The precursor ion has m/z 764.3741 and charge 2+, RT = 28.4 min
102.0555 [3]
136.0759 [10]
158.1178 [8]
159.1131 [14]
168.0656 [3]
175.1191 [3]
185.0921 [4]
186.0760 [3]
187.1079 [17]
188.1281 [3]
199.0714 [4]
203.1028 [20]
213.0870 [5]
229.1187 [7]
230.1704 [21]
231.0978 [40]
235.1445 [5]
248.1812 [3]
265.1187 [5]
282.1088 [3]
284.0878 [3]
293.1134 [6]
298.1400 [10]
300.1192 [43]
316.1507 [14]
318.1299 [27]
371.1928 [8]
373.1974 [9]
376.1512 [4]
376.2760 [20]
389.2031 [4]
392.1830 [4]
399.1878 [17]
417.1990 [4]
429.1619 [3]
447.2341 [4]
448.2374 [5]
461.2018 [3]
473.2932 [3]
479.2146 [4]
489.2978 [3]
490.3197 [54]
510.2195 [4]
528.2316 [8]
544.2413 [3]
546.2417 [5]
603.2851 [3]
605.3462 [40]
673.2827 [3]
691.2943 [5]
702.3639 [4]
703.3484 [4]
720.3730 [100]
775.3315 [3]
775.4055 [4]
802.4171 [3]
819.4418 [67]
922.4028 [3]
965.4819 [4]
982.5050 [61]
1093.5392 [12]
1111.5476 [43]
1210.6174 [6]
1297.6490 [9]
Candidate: TESVEYVDDNK[TMT6plex]
Conf.: 0.99
Modified residues: a TMT 6/10/11-plex tag on K11
Error: +2.2 ppm
Species: Mus musculus
Neutral mass: 1526.734 Da
Fragment assignments: imm(E) = 102.06 | imm(Y) = 136.08 | int SV-CO = 159.11 | int SV = 187.11 | a2 = 203.10 | b2-H2O = 213.09 | int VE = 229.12 | intact tag = 230.17 | b2 = 231.10 | int EY-CO = 265.12 | int EY = 293.11 | int ESV-H2O = 298.14 | b3-H2O = 300.12 | int ESV = 316.15 | b3 = 318.13 | y1 = 376.28 | a4 = 389.20 | int VEY = 392.18 | b4-H2O = 399.19 | b4 = 417.20 | y2-NH3 = 473.29 | int SVEY = 479.21 | y2 = 490.32 | b5-H2O = 528.23 | b5 = 546.24 | y3 = 605.35 | b6-H2O = 691.29 | y4-H2O = 702.36 | y4-NH3 = 703.35 | y4 = 720.37 | y5-NH3 = 802.42 | y5 = 819.44 | y6-NH3 = 965.48 | y6 = 982.51 | y7-H2O = 1093.54 | y7 = 1111.55 | y8 = 1210.62 | y9 = 1297.65

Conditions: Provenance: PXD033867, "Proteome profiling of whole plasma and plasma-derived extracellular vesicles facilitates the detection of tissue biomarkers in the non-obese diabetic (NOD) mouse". Sampled organism(s): Mus musculus. The sample: strain: NOD; fraction: HiRIEF fraction 01. Digestion of the proteins employed trypsin. The peptide ions were fragmented by HCD; the mass spectrometer was Q Exactive HF.